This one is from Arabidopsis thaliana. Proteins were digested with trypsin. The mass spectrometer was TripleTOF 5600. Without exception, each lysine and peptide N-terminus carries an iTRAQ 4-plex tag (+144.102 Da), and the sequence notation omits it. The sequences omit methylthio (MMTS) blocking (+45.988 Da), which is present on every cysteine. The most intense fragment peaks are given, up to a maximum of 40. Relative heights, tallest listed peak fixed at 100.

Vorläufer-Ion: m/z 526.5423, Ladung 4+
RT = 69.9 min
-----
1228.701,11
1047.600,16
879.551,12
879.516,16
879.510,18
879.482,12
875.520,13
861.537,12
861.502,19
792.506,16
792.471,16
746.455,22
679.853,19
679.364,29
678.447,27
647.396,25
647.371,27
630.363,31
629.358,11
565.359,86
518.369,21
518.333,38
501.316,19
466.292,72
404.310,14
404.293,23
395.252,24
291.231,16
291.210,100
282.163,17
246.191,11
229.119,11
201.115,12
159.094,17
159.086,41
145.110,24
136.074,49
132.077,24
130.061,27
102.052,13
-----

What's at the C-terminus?
The residue is lysine (K).

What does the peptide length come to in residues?
15 residues in total.

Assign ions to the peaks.
y1 +K 291.21, y2 +L 404.29, y3 +N 518.33, y4 +E 647.40, y5 +V 746.46, b2 +HL 395.25, b3 +A 466.29, b4 +V 565.36, b5 +L 678.45, b6 +N 792.47, b7 +S 879.52, b10++ +WYE 679.36, y3-NH3 501.32, y4-NH3 630.36, b7-H2O 861.50, b8-H2O 1047.60, internal EV 229.12, imm. Y 136.07, imm. W 159.09, tag ion 145.11

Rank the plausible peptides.
HLAVLNSWYEVENLK (confidence 99%)